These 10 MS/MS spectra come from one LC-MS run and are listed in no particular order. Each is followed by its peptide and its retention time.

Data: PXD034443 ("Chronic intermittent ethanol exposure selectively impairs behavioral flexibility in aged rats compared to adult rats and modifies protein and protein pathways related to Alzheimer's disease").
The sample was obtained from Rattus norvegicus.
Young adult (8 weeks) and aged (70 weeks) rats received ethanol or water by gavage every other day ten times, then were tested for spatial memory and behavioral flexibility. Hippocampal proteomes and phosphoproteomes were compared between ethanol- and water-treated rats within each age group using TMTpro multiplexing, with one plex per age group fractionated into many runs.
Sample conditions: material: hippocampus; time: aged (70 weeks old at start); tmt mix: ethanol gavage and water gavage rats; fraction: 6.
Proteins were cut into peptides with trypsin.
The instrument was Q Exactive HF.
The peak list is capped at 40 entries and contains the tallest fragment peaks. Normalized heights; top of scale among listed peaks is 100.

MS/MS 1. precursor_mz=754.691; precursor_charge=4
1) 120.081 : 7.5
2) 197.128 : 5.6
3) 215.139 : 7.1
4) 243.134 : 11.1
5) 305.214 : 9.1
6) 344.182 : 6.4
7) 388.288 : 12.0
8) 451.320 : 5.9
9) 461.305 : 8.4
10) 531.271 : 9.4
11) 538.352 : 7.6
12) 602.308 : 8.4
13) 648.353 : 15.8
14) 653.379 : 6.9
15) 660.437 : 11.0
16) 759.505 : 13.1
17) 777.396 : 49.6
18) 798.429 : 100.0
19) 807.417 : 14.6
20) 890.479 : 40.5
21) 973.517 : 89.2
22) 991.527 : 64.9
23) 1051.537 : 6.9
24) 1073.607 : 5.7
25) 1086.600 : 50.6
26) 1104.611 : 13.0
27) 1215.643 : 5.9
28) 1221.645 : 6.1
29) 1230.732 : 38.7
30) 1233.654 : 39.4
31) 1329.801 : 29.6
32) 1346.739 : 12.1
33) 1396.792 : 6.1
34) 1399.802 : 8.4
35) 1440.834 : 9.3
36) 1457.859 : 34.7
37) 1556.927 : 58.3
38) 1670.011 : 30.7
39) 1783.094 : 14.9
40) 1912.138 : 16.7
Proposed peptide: [TMTpro]-EVDELTIELIVQVK[TMTpro]PVAPVC[Carbamidomethyl]R
P(correct): 99%
Other candidates: -
Explained peaks: 798.429: y(7); 973.517: b(6)-H2O; 991.527: b(6); 1556.927: y(11); 1086.600: b(7)-H2O; 777.396: b(4); 890.479: b(5); 1233.654: b(8); 1230.732: y(8); 1457.859: y(10); 1670.011: y(12); 1329.801: y(9); 1912.138: y(14); 648.353: b(3); 1783.094: y(13); 759.505: internal VQVK[TMTpro]; 1104.611: b(7); 1346.739: b(9); 243.134: internal EL; 660.437: internal QVK[TMTpro]; 531.271: y(4); 1440.834: y(10)-NH3; 305.214: intact tag; 602.308: y(5); 215.139: internal LT; 344.182: internal ELT; 1215.643: b(8)-H2O; 197.128: internal PV
RT (min): 97.0

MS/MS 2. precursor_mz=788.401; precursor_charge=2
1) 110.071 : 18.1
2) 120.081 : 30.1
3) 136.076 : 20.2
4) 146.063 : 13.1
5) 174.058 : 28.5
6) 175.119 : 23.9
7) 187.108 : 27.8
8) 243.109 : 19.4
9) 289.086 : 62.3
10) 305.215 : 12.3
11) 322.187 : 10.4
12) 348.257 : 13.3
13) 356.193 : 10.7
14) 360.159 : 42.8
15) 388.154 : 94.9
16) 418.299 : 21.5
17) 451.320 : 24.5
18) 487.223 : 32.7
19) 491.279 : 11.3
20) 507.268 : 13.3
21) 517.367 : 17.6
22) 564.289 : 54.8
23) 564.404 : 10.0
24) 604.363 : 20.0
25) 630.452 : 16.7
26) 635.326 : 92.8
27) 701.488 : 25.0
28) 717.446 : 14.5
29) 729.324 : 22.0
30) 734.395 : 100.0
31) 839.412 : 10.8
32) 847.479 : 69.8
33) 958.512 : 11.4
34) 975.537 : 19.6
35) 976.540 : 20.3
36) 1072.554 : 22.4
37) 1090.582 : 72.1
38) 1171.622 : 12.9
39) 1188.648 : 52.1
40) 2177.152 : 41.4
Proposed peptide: [Acetyl]-MDVVNQLVAGGQFR
P(correct): 99%
Other candidates: -
Explained peaks: 734.395: y(7); 388.154: b(3); 635.326: y(6); 847.479: y(8); 289.086: b(2); 564.289: y(5); 1188.648: y(11); 360.159: a(3); 487.223: b(4); 120.081: imm. F; 174.058: b(1); 175.119: y(1); 1072.554: y(10)-NH3; 729.324: b(6); 976.540: y(9) iso1; 975.537: y(9); 243.109: internal NQ; 507.268: y(4); 146.063: a(1); 1171.622: y(11)-NH3; 958.512: y(9)-NH3; 356.193: internal NQL; 322.187: y(2)
RT (min): 105.6

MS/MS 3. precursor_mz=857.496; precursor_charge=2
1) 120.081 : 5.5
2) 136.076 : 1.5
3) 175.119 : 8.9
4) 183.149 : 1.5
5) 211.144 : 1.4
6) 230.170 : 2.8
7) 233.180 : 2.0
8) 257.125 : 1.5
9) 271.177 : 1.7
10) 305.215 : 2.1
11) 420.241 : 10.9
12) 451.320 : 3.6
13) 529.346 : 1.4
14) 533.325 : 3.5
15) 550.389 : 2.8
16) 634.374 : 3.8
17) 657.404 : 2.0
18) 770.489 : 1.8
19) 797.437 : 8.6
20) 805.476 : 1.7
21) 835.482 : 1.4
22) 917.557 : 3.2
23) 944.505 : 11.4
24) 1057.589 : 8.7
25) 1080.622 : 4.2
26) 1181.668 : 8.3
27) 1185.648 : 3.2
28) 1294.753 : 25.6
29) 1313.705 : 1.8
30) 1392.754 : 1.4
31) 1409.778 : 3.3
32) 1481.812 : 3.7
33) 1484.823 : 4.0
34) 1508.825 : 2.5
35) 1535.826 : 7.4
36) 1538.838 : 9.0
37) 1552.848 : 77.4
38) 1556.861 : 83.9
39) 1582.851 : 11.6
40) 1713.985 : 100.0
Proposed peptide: [TMTpro]-DITYFIQQLLR
P(correct): 99%
Other candidates: -
Explained peaks: 1713.985: precursor; 1294.753: y(10); 944.505: b(5); 420.241: b(1); 175.119: y(1); 1057.589: b(6); 797.437: b(4); 1181.668: y(9); 120.081: imm. F; 1080.622: y(8); 634.374: b(3); 533.325: b(2); 917.557: y(7); 1185.648: b(7); 305.215: intact tag; 657.404: y(5); 770.489: y(6); 1313.705: b(8); 271.177: y(2)-NH3; 136.076: imm. Y; 529.346: y(4)
RT (min): 106.1

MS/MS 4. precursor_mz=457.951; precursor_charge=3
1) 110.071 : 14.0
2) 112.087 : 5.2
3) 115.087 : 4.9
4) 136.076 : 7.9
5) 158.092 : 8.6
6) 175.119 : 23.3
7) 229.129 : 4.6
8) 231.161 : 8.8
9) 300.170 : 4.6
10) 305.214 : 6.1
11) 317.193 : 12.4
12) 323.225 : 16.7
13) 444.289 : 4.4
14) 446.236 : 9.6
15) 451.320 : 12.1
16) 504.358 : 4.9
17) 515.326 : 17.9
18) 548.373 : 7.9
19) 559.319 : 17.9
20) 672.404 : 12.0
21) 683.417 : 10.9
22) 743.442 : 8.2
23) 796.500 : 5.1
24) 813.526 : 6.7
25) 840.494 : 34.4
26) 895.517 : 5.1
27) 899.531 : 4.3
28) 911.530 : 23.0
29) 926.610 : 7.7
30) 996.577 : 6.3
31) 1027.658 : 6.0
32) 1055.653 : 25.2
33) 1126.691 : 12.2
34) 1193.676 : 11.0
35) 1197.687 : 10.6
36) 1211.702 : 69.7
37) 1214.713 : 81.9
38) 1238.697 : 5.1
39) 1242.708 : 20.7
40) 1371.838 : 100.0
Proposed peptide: [TMTpro]-RAPALLEAAR
P(correct): 99%
Other candidates: -
Explained peaks: 1371.838: precursor; 840.494: y(8); 1055.653: b(7); 175.119: y(1); 911.530: y(9); 515.326: b(2)-NH3; 559.319: y(5); 317.193: y(3); 1126.691: b(8); 672.404: y(6); 683.417: b(4)-NH3; 446.236: y(4); 231.161: b(1)++; 158.092: y(1)-NH3; 743.442: y(7); 926.610: b(6); 813.526: b(5); 305.214: intact tag; 1027.658: a(7); 112.087: imm. R-NH3; 796.500: b(5)-NH3; 504.358: a(2); 229.129: y(2)-NH3; 300.170: y(3)-NH3
RT (min): 38.9

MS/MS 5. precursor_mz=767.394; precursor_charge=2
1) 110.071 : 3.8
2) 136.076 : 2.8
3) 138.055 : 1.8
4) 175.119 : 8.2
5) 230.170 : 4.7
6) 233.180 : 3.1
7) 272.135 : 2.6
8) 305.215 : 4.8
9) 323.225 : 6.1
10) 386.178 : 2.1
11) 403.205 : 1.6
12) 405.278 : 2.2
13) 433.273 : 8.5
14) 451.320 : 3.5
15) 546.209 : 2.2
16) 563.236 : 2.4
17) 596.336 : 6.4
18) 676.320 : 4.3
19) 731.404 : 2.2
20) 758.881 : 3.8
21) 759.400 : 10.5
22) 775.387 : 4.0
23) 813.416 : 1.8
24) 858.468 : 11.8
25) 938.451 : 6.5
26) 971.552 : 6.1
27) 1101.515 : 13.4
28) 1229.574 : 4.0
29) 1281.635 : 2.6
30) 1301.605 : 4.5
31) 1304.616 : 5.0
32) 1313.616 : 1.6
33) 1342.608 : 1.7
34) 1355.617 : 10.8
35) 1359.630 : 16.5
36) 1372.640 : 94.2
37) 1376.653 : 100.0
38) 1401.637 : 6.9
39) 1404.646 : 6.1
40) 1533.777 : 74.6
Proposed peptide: [TMTpro]-QYYVLC[Carbamidomethyl]NNR
P(correct): 99%
Other candidates: -
Explained peaks: 1533.777: precursor; 1101.515: y(8); 858.468: b(4); 759.400: b(3); 433.273: b(1); 175.119: y(1); 938.451: y(7); 596.336: b(2); 971.552: b(5); 305.215: intact tag; 676.320: y(5); 775.387: y(6); 758.881: precursor-NH3++; 136.076: imm. Y; 272.135: y(2)-NH3; 563.236: y(4); 405.278: a(1); 546.209: y(4)-NH3; 731.404: a(3); 386.178: y(3)-NH3; 403.205: y(3)
RT (min): 47.1

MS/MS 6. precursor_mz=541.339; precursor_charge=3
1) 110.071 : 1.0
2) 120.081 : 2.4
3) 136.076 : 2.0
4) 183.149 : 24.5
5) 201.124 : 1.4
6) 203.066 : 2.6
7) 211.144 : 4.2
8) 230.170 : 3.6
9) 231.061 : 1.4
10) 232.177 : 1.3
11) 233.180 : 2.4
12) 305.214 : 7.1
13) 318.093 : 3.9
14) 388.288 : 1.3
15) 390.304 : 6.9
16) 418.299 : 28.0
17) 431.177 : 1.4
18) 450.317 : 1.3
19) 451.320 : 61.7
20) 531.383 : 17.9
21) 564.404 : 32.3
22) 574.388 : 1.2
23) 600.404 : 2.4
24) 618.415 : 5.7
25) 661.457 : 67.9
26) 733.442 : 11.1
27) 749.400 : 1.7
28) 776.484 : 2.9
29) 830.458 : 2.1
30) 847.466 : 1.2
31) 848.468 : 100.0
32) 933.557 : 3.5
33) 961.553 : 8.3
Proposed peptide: [TMTpro]-ILSDDIPIK[TMTpro]
P(correct): 99%
Other candidates: -
Explained peaks: 848.468: b(5); 661.457: y(3); 451.320: y(1); 564.404: y(2); 418.299: b(1); 183.149: internal IP-CO; 531.383: b(2); 733.442: b(4); 961.553: b(6); 305.214: intact tag; 390.304: a(1); 618.415: b(3); 211.144: internal IP; 318.093: internal SDD; 933.557: a(6); 203.066: internal SD; 600.404: b(3)-H2O; 830.458: b(5)-H2O; 231.061: internal DD; 431.177: internal LSDD; 201.124: internal LS
RT (min): 80.6

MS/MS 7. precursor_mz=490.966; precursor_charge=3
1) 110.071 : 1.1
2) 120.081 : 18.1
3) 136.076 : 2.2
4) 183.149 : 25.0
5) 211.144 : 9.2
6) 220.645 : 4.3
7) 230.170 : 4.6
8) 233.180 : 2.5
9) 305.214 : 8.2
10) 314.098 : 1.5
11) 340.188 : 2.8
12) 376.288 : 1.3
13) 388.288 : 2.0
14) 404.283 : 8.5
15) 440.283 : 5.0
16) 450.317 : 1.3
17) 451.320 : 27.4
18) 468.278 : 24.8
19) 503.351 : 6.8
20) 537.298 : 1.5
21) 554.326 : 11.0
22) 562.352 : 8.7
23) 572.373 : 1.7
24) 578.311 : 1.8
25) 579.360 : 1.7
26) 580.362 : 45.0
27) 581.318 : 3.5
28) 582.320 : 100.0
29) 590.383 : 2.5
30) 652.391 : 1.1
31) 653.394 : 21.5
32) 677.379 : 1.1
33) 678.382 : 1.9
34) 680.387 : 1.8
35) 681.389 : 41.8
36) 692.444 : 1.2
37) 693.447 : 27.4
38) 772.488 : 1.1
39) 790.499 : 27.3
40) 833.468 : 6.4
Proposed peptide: [TMTpro]-YNVPLEK[TMTpro]
P(correct): 99%
Other candidates: -
Explained peaks: 582.320: b(2); 580.362: y(2); 681.389: b(3); 451.320: y(1); 693.447: y(3); 790.499: y(4); 183.149: internal PL-CO; 468.278: b(1); 653.394: a(3); 554.326: a(2); 211.144: internal PL; 562.352: y(2)-H2O; 305.214: intact tag; 440.283: a(1); 340.188: internal PLE; 136.076: imm. Y; 772.488: y(4)-H2O
RT (min): 58.0

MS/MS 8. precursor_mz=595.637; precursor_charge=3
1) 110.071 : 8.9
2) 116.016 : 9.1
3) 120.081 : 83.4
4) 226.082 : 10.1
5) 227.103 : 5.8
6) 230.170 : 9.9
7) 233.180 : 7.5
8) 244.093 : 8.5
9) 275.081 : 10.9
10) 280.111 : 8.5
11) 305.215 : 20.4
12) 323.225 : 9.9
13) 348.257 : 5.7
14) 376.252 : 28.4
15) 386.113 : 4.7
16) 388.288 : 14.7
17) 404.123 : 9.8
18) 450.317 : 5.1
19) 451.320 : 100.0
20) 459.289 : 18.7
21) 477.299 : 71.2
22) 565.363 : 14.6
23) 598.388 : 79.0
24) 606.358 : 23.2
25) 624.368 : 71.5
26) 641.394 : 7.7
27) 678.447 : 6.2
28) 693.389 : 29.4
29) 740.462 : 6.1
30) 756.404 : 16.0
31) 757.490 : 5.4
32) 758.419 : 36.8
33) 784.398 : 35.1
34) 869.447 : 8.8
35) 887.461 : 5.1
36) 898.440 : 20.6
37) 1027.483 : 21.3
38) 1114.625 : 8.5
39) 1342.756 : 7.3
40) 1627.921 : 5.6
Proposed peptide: [TMTpro]-ATFC[Carbamidomethyl]NEC[Carbamidomethyl]FK[TMTpro]
P(correct): 99%
Other candidates: -
Explained peaks: 451.320: y(1); 120.081: imm. F; 598.388: y(2); 624.368: b(3); 477.299: b(2); 758.419: y(3); 784.398: b(4); 376.252: b(1); 606.358: b(3)-H2O; 1027.483: b(6); 898.440: b(5); 305.215: intact tag; 459.289: b(2)-H2O; 756.404: a(4); 275.081: internal C[Carbamidomethyl]N; 226.082: internal NE-H2O; 404.123: internal C[Carbamidomethyl]NE; 869.447: y(4)-H2O; 244.093: internal NE; 348.257: a(1); 887.461: y(4); 386.113: internal C[Carbamidomethyl]NE-H2O
RT (min): 55.7

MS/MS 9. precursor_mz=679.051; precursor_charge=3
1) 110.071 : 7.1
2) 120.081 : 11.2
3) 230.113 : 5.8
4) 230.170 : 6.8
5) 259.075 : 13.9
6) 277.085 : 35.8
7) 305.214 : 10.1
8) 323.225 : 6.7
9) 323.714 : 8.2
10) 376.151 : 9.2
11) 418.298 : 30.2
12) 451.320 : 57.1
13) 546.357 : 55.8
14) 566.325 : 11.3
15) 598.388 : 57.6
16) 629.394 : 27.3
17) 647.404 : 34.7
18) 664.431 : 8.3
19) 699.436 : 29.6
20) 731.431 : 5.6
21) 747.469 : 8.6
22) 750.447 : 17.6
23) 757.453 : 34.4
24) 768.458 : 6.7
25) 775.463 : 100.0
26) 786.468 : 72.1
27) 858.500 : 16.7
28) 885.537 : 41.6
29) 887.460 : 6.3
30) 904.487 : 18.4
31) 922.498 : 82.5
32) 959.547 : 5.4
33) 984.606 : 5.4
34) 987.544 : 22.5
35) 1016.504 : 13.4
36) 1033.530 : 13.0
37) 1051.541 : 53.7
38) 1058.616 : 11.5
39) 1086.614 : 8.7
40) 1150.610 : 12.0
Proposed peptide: [TMTpro]-IQTQM[Oxidation]EVVSTFK[TMTpro]
P(correct): 99%
Other candidates: -
Explained peaks: 775.463: b(4); 922.498: b(5); 786.468: y(4); 598.388: y(2); 451.320: y(1); 546.357: b(2); 1051.541: b(6); 885.537: y(5); 277.085: internal M[Oxidation]E; 647.404: b(3); 757.453: b(4)-H2O; 418.298: b(1); 699.436: y(3); 629.394: b(3)-H2O; 987.544: b(6)-CH4SO; 904.487: b(5)-H2O; 858.500: b(5)-CH4SO; 259.075: internal M[Oxidation]E-H2O; 1033.530: b(6)-H2O; 1150.610: b(7); 120.081: imm. F; 305.214: intact tag; 376.151: internal M[Oxidation]EV; 1086.614: b(7)-CH4SO; 747.469: a(4); 768.458: y(4)-H2O; 230.113: internal QT; 984.606: y(6)
RT (min): 66.0

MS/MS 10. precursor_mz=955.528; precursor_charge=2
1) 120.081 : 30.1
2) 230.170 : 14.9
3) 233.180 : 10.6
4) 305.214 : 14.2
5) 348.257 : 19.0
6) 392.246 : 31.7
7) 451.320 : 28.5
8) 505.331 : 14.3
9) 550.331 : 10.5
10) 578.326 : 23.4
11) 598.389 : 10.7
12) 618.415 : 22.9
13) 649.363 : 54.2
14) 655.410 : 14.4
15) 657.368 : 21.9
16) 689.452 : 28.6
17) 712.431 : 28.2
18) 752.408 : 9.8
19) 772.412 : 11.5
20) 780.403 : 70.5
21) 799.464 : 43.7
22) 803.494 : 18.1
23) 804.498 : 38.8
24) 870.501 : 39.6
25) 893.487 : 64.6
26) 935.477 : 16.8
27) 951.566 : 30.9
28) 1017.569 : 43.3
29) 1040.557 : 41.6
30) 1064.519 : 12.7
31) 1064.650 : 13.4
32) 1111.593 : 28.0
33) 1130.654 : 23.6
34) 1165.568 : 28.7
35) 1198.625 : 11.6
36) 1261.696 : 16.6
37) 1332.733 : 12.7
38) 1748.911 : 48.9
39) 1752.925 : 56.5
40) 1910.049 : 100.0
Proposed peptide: [TMTpro]-SWAMLFASGGFK[TMTpro]
P(correct): 99%
Other candidates: -
Explained peaks: 1910.049: precursor; 780.403: b(4); 893.487: b(5); 649.363: b(3); 799.464: y(5); 1017.569: y(7); 1040.557: b(6); 870.501: y(6); 392.246: b(1); 120.081: imm. F; 451.320: y(1); 712.431: y(4); 1111.593: b(7); 1130.654: y(8); 578.326: b(2); 1261.696: y(9); 655.410: y(3); 305.214: intact tag; 1332.733: y(10); 1198.625: b(8); 598.389: y(2); 550.331: a(2); 752.408: a(4)
RT (min): 95.8